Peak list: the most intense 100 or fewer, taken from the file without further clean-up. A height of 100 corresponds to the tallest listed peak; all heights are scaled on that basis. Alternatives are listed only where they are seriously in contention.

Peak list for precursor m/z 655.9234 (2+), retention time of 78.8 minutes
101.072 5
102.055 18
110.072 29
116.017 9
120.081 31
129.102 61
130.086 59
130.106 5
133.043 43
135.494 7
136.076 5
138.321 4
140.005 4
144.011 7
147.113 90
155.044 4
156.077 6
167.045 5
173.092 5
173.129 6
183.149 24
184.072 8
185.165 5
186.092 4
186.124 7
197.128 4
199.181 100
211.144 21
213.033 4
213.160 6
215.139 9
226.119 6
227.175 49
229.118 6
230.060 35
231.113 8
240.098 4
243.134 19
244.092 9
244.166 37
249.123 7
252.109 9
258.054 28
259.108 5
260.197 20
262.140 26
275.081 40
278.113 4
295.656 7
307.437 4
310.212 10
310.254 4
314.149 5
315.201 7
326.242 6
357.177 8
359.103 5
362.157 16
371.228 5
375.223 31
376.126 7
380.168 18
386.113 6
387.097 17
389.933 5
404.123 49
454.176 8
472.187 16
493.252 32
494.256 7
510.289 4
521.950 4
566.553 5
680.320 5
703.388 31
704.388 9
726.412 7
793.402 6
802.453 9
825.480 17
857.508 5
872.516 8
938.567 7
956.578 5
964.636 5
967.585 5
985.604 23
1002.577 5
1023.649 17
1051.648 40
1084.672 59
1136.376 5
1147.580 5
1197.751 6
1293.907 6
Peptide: LIVLDRLVELK
Assignment confidence: 99%
Runners-up: none in contention
Modifications: none | Molecular formula: C61H111N15O16 | Precursor mass error: -0.8 ppm | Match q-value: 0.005 | Protein's organism: Mus musculus
Fragment matches: 147.113 is y(1), 260.197 is y(2), 872.516 is y(7), 985.604 is y(8), 1084.672 is y(9), 1197.751 is y(10), 227.175 is b(2), 326.242 is b(3), 1051.648 is b(9), 129.102 is y(1)-H2O, 130.086 is y(1)-NH3, 371.228 is y(3)-H2O, 967.585 is y(8)-H2O, 199.181 is a(2), 1023.649 is a(9), 102.055 is imm E, 130.106 is y(1)-H2O M+1

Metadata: The sample derives from Mus musculus. Sample details: fraction: SAX fraction pH 3. Protein cleavage by trypsin. The experiment used HCD for fragmentation.